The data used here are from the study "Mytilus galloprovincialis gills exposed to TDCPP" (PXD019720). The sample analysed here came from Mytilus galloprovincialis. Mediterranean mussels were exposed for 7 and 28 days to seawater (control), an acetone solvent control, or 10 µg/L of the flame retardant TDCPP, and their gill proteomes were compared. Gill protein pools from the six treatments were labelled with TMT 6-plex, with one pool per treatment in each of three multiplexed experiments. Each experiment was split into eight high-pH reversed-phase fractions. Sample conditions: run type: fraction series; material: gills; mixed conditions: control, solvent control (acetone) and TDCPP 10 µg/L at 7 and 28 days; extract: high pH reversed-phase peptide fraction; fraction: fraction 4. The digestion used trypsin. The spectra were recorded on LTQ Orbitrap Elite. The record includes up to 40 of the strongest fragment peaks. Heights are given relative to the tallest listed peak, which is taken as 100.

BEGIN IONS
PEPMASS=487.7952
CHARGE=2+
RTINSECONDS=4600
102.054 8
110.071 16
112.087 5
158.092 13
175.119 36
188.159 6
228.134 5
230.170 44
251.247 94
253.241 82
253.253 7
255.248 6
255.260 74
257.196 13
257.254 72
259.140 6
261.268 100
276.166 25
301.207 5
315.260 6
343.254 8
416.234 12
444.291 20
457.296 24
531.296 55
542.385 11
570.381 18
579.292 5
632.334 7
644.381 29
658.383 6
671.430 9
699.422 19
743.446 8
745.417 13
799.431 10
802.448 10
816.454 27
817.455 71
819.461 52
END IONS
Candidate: [TMT6plex]-SVDLVGR
How sure: 98%
Chemical formula: C39[13C]4H76N11[15N]O13 | Monoisotopic mass: 973.5759 Da | Precursor mass error: -0.1 ppm | Organism: Mytilus galloprovincialis | Order taken from the database: V2-D3
Interpreted peaks: immonium R-NH3 at 112.087, y(1)-NH3 at 158.092, y(1) at 175.119, tag ion at 230.170, y(4) at 444.291, b(3) at 531.296, b(4) at 644.381, y(6) at 658.383, b(5) at 743.446